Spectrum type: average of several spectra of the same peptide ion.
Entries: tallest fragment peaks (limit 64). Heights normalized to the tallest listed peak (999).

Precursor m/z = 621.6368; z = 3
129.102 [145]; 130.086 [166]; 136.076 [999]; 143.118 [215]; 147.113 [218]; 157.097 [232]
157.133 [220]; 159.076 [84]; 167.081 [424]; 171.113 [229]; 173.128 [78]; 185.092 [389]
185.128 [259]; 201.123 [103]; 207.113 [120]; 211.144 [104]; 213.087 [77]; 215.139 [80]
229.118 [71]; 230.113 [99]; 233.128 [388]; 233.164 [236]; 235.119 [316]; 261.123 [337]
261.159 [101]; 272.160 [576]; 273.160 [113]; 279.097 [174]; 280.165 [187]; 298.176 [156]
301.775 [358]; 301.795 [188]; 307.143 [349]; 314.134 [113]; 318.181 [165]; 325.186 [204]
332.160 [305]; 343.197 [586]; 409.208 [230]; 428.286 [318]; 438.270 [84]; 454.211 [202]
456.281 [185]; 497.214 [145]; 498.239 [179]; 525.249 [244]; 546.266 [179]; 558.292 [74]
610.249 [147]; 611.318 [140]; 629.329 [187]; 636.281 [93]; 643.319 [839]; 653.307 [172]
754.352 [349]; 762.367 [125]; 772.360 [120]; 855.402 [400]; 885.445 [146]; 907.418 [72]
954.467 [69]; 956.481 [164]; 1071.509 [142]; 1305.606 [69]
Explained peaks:
y1 +K 147.113
y3 +FD 409.208
y4 +H 546.266
y5 +P 643.319
y6 +E 772.360
y7 +L 885.445
y8 +A 956.481
y9 +D 1071.509
y11 +AY 1305.606
y11++ 653.307
b2 +PS 185.092
b3 +L 298.176
b5 +PY 558.292
b6 +A 629.329
b8 +YD 907.418
y1-H2O 129.102
y1-NH3 130.086
y6-H2O 754.352
b2-H2O 167.081
b3-H2O 280.165
b6-H2O 611.318
a2 157.097
internal PYA 332.160
internal PHFD 497.214
internal PYAYD 610.249
Y immonium 136.076
Likeliest peptide: PSLPYAYDALEPHFDK 0.99
Modified residues: none | Molecular formula: C88H123N19O26 | Calculated monoisotopic mass: 1861.8887 Da | Backbone bonds with an ion: 12 of 15 | Source protein: Superoxide dismutase [Mn] (sodA, P00448) | Location: 6-21 | Taxon: Escherichia coli

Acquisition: The origin of the sample is Escherichia coli. The fragmentation method was HCD.